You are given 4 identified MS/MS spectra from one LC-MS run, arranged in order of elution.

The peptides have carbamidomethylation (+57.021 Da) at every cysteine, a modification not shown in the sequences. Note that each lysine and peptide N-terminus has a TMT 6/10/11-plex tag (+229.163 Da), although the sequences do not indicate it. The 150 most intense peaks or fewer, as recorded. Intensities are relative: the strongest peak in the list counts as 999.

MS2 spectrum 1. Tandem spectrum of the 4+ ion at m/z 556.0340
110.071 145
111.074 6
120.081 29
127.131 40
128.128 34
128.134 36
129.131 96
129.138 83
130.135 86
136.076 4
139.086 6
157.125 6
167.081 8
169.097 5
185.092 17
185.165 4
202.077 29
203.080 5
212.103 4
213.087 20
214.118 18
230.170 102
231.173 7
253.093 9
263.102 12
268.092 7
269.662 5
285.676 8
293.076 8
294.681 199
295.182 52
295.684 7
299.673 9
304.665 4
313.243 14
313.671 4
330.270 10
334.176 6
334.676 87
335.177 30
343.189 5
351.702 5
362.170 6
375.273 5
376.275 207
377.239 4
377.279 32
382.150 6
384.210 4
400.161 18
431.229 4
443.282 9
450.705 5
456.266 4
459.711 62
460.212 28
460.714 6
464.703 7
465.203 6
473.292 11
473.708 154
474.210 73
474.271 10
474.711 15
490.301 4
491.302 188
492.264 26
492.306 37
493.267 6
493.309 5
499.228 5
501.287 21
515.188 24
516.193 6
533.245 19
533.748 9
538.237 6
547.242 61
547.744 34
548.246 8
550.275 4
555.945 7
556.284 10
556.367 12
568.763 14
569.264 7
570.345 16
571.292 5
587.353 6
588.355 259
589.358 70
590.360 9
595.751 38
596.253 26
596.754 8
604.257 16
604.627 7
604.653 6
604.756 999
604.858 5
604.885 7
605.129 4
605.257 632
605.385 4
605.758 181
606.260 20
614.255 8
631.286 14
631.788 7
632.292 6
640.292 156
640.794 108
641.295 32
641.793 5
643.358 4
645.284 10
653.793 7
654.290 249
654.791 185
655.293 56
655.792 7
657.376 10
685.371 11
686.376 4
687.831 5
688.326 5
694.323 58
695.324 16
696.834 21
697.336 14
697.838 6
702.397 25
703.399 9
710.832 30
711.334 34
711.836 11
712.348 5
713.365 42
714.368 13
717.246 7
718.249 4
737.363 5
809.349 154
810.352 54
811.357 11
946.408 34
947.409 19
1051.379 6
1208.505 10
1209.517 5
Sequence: FDSDDHFDVIVNPDK (99%)
Modified residues: only the fixed ones
Elemental formula: C94[13C]8H151N21[15N]2O32
Precursor error: -1.6 ppm
Fragment assignments: 110.071 imm H, 111.074 imm H iso1, 120.081 imm F, 127.131 tag reporter, 128.128 tag reporter, 128.134 tag reporter, 129.131 tag reporter, 129.138 tag reporter, 130.135 tag reporter, 185.092 internal PD-CO, 212.103 internal NP, 213.087 internal PD, 214.118 internal VN, 230.170 intact tag, 231.173 intact tag iso1, 253.093 internal DH, 263.102 internal FD, 285.676 y3-H2O 2+, 294.681 y3 2+, 295.182 y3 2+ iso1, 295.684 y3 2+ iso2, 343.189 y4-NH3 2+, 351.702 y4 2+, 362.170 internal FDV, 376.275 y1, 377.239 b1, 377.279 y1 iso1, 400.161 internal DHF, 464.703 b6-H2O 2+, 465.203 b6-H2O 2+ iso1, 473.292 y2-H2O, 473.708 b6 2+, 474.210 b6 2+ iso1, 474.271 y2-NH3, 474.711 b6 2+ iso2, 491.302 y2, 492.264 b2, 492.306 y2 iso1, 493.267 b2 iso1, 493.309 y2 iso2, 499.228 internal HFDV, 515.188 internal DDHF, 516.193 internal DDHF iso1, 538.237 b7-H2O 2+, 547.242 b7 2+, 547.744 b7 2+ iso1, 548.246 b7 2+ iso2, 570.345 y3-H2O, 588.355 y3, 589.358 y3 iso1, 590.360 y3 iso2, 595.751 b8-H2O 2+, 596.253 b8-H2O 2+ iso1, 596.754 b8-H2O 2+ iso2, 604.756 b8 2+, 645.284 b9-H2O 2+, 654.290 b9 2+, 654.791 b9 2+ iso1, 655.293 b9 2+ iso2, 655.792 b9 2+ iso3, 685.371 y4-NH3, 686.376 y4-NH3 iso1, 694.323 b4, 695.324 b4 iso1, 702.397 y4, 703.399 y4 iso1, 710.832 b10 2+, 711.334 b10 2+ iso1, 711.836 b10 2+ iso2, 809.349 b5, 810.352 b5 iso1, 811.357 b5 iso2, 946.408 b6, 947.409 b6 iso1, 1208.505 b8, 1209.517 b8 iso1

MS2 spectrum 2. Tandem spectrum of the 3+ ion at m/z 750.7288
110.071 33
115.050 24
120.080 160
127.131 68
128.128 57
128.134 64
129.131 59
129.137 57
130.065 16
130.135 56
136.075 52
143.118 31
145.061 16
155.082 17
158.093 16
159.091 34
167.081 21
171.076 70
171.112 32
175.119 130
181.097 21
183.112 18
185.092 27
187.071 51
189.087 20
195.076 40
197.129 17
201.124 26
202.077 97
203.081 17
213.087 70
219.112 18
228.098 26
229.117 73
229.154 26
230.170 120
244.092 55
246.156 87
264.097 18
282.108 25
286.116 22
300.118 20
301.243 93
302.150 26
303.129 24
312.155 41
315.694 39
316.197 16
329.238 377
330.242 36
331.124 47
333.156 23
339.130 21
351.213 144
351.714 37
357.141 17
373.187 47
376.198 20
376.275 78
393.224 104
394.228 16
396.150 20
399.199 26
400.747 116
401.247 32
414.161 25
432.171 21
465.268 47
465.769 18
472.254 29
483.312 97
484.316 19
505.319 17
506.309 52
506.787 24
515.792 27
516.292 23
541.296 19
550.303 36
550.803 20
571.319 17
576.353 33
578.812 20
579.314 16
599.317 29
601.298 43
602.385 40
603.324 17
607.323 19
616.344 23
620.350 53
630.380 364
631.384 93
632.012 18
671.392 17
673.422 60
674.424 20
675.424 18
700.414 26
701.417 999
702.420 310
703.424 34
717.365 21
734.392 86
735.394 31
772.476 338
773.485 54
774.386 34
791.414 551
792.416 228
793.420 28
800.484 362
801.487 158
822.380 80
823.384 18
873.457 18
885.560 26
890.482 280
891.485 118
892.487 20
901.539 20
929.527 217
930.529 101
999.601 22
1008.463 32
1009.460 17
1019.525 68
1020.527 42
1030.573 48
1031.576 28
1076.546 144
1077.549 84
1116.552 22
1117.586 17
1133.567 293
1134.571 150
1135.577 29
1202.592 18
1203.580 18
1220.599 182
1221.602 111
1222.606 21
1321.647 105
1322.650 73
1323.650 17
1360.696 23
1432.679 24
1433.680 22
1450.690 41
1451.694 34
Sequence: VPGFAVETSGGEVGNNLFAR (99%)
Modified residues: only the fixed ones
Elemental formula: C97[13C]4H157N26[15N]O31
Precursor error: +0.1 ppm
Fragment assignments: 115.050 internal GG, 120.080 imm F, 127.131 tag reporter, 128.128 tag reporter, 128.134 tag reporter, 129.131 tag reporter, 129.137 tag reporter, 130.135 tag reporter, 143.118 internal AV-CO, 145.061 internal SG, 155.082 internal PG, 158.093 y1-NH3, 171.076 internal TS-H2O, 171.112 internal AV, 175.119 y1, 187.071 internal GE, 189.087 internal TS, 201.124 internal VE-CO, 219.112 internal FA, 229.117 internal VE, 230.170 intact tag, 244.092 internal GGE, 246.156 y2, 286.116 internal GNN, 301.243 a1, 302.150 internal PGF, 303.129 internal TSGG, 329.238 b1, 330.242 b1 iso1, 331.124 internal SGGE, 373.187 internal PGFA, 376.198 y3-NH3, 393.224 y3, 394.228 y3 iso1, 399.199 internal GNNL, 472.254 internal PGFAV, 483.312 b3, 484.316 b3 iso1, 506.309 y4, 601.298 internal PGFAVE, 602.385 a4, 603.324 y5-NH3, 620.350 y5, 630.380 b4, 631.384 b4 iso1, 673.422 a5, 674.424 a5 iso1, 701.417 b5, 702.420 b5 iso1, 703.424 b5 iso2, 717.365 y6-NH3, 734.392 y6, 735.394 y6 iso1, 774.386 y7-NH3, 791.414 y7, 792.416 y7 iso1, 793.420 y7 iso2, 800.484 b6, 801.487 b6 iso1, 873.457 y8-NH3, 890.482 y8, 891.485 y8 iso1, 892.487 y8 iso2, 901.539 a7, 929.527 b7, 930.529 b7 iso1, 1019.525 y9, 1020.527 y9 iso1, 1030.573 b8, 1031.576 b8 iso1, 1076.546 y10, 1077.549 y10 iso1, 1116.552 y11-NH3, 1133.567 y11, 1134.571 y11 iso1, 1135.577 y11 iso2, 1202.592 y12-H2O, 1203.580 y12-NH3, 1220.599 y12, 1221.602 y12 iso1, 1222.606 y12 iso2, 1321.647 y13, 1322.650 y13 iso1, 1323.650 y13 iso2, 1360.696 b12, 1432.679 y14-H2O, 1433.680 y14-H2O iso1, 1450.690 y14, 1451.694 y14 iso1

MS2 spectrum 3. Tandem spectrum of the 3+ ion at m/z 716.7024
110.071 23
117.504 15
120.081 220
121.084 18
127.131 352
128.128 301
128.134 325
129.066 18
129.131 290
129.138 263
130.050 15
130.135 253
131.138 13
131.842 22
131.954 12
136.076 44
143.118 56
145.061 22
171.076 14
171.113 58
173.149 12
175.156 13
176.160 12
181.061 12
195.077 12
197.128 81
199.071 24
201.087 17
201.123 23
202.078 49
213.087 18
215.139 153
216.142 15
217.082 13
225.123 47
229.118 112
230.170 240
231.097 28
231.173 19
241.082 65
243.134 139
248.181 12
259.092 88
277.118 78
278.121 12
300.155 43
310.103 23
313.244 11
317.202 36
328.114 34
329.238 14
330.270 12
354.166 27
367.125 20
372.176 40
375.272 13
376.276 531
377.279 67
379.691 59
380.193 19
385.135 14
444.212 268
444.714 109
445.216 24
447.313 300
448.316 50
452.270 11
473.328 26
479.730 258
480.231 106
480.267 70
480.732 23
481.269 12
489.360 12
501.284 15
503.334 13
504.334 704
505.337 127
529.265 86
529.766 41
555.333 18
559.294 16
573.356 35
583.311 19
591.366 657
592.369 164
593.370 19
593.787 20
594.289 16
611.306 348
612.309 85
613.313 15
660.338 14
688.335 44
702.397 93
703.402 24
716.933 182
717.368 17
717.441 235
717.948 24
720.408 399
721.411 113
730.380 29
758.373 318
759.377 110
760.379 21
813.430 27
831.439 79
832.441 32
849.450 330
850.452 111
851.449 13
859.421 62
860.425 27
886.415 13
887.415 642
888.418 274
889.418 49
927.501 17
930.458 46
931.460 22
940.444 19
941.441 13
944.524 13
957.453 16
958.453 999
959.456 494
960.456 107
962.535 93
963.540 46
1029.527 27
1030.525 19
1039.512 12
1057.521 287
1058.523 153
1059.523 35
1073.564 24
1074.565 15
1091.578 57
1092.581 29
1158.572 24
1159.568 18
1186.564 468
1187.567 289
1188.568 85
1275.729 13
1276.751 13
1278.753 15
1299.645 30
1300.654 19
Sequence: AYM(ox)FEAVEIEESGAK (99%)
Modified residues: oxidation on M3
Elemental formula: C90[13C]8H152N18[15N]2O31S
Precursor error: -0.4 ppm
Fragment assignments: 120.081 imm F, 121.084 imm F iso1, 127.131 tag reporter, 128.128 tag reporter, 128.134 tag reporter, 129.066 internal GA, 129.131 tag reporter, 129.138 tag reporter, 130.135 tag reporter, 131.138 tag reporter, 136.076 imm Y, 143.118 internal AV-CO, 145.061 internal SG, 171.113 internal AV, 199.071 internal ES-H2O, 201.087 internal EA, 201.123 internal VE-CO, 215.139 internal EI-CO, 216.142 internal EI-CO iso1, 217.082 internal ES, 225.123 internal EI-H2O, 229.118 internal VE, 230.170 intact tag, 231.097 internal EE-CO, 231.173 intact tag iso1, 241.082 internal EE-H2O, 243.134 internal EI, 259.092 internal EE, 277.118 internal FE, 278.121 internal FE iso1, 300.155 internal EAV, 354.166 internal EIE-H2O, 372.176 internal EIE, 376.276 y1, 377.279 y1 iso1, 447.313 y2, 448.316 y2 iso1, 504.334 y3, 505.337 y3 iso1, 573.356 y4-H2O, 583.311 a3, 591.366 y4, 592.369 y4 iso1, 593.370 y4 iso2, 611.306 b3, 612.309 b3 iso1, 613.313 b3 iso2, 702.397 y5-H2O, 703.402 y5-H2O iso1, 720.408 y5, 721.411 y5 iso1, 730.380 a4, 758.373 b4, 759.377 b4 iso1, 760.379 b4 iso2, 831.439 y6-H2O, 832.441 y6-H2O iso1, 849.450 y6, 850.452 y6 iso1, 851.449 y6 iso2, 859.421 a5, 860.425 a5 iso1, 887.415 b5, 888.418 b5 iso1, 889.418 b5 iso2, 930.458 a6, 931.460 a6 iso1, 940.444 b6-H2O, 941.441 b6-H2O iso1, 944.524 y7-H2O, 958.453 b6, 959.456 b6 iso1, 960.456 b6 iso2, 962.535 y7, 963.540 y7 iso1, 1029.527 a7, 1030.525 a7 iso1, 1039.512 b7-H2O, 1057.521 b7, 1058.523 b7 iso1, 1059.523 b7 iso2, 1073.564 y8-H2O, 1074.565 y8-H2O iso1, 1091.578 y8, 1092.581 y8 iso1, 1158.572 a8, 1159.568 a8 iso1, 1186.564 b8, 1187.567 b8 iso1, 1188.568 b8 iso2, 1299.645 b9, 1300.654 b9 iso1

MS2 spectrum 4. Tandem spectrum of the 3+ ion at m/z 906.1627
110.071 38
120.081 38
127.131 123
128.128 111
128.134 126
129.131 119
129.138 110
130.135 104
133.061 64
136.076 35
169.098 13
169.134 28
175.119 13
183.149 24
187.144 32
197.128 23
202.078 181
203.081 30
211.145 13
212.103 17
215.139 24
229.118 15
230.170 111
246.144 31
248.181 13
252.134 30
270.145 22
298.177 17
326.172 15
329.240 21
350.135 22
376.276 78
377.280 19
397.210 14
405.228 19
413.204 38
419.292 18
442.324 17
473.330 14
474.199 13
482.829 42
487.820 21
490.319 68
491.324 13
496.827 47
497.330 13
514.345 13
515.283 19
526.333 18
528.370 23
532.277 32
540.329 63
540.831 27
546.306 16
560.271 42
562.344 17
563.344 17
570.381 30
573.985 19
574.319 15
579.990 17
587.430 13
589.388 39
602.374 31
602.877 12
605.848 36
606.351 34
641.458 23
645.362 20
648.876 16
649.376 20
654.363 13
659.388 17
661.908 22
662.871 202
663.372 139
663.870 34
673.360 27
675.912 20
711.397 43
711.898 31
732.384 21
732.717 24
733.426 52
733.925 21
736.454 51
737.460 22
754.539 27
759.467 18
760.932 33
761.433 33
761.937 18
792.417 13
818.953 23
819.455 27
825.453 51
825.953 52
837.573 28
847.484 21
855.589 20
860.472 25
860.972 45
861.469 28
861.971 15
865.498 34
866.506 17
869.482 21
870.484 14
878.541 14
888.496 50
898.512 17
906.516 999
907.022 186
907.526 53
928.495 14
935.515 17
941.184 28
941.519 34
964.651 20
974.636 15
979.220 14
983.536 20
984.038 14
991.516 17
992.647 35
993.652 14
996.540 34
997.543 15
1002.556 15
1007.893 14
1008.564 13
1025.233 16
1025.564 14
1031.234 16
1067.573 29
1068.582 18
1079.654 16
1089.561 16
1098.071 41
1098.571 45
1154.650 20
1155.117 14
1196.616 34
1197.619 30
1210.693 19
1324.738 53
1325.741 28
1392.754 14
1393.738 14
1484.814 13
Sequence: KYLSEMNPVEAMEFVNK (99%)
Modified residues: only the fixed ones
Elemental formula: C114[13C]12H201N24[15N]3O34S2
Precursor error: +2.9 ppm
Fragment assignments: 120.081 imm F, 127.131 tag reporter, 128.128 tag reporter, 128.134 tag reporter, 129.131 tag reporter, 129.138 tag reporter, 130.135 tag reporter, 136.076 imm Y, 230.170 intact tag, 326.172 internal PVE, 376.276 y1, 377.280 y1 iso1, 397.210 internal PVEA, 490.319 y2, 491.324 y2 iso1, 540.329 b5 2+, 540.831 b5 2+ iso1, 587.430 b1, 589.388 y3, 605.848 b6 2+, 606.351 b6 2+ iso1, 654.363 b7-NH3 2+, 662.871 b7 2+, 663.372 b7 2+ iso1, 663.870 b7 2+ iso2, 711.397 b8 2+, 711.898 b8 2+ iso1, 736.454 y4, 737.460 y4 iso1, 760.932 b9 2+, 761.433 b9 2+ iso1, 761.937 b9 2+ iso2, 825.453 b10 2+, 825.953 b10 2+ iso1, 847.484 y5-H2O, 860.972 b11 2+, 861.469 b11 2+ iso1, 861.971 b11 2+ iso2, 865.498 y5, 866.506 y5 iso1, 996.540 y6, 997.543 y6 iso1, 1067.573 y7, 1068.582 y7 iso1, 1079.654 b5, 1196.616 y8, 1197.619 y8 iso1, 1210.693 b6, 1324.738 b7, 1325.741 b7 iso1

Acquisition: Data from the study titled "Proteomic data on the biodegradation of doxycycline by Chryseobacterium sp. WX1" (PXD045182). organism=Chryseobacterium sp. P567. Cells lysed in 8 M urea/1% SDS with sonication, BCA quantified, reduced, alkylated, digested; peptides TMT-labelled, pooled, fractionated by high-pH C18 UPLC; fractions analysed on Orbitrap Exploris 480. Recorded for this sample: strain: WX1; material: cells; time: 24 h; medium: doxycycline degradation medium. The sample was digested using trypsin. Instrument: Orbitrap Exploris 480 (fragmentation by HCD).